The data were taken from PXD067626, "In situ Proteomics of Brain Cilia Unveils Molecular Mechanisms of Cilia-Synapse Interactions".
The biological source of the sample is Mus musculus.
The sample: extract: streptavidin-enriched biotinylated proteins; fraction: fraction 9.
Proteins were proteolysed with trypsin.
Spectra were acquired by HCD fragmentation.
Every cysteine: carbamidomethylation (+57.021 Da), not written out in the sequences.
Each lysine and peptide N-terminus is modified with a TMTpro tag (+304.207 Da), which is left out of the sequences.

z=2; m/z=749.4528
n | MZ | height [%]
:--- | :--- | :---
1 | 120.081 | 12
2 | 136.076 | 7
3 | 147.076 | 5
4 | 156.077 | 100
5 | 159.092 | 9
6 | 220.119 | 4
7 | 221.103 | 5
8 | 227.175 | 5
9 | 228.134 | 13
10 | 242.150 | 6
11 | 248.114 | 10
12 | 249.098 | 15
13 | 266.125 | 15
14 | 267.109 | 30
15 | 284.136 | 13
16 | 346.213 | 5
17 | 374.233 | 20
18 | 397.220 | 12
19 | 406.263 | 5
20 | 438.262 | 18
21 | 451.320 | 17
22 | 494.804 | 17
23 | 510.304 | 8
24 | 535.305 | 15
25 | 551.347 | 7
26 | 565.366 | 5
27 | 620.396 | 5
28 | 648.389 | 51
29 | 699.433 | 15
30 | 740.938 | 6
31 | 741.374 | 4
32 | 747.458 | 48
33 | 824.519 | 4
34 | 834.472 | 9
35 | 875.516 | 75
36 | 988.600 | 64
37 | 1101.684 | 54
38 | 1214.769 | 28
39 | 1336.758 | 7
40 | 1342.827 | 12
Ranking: {"TEIVQLLLQH": "almost certain"}
Mods: only the fixed ones | Formula: C62[13C]7H117N15[15N]2O19 | Calculated monoisotopic mass: 1496.8887 Da | Mass error: +1.6 ppm | Share of listed intensity explained: 74% | Cleavages seen: 9 of 9 | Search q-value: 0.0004 | Species: Mus musculus | Measured neutral mass: 1496.891 Da
What each peak is: y1 at 156.077 | int LL at 227.175 | int VQ at 228.134 | int QL at 242.150 | y2-H2O at 266.125 | y2-NH3 at 267.109 | y2 at 284.136 | y3 at 397.220 | b1 at 406.263 | y4 at 510.304 | b2 at 535.305 | a3 at 620.396 | b3 at 648.389 | prec-NH3 2+ at 740.938 | b4 at 747.458 | b5 at 875.516 | b6 at 988.600 | b7 at 1101.684 | b8 at 1214.769 | b9 at 1342.827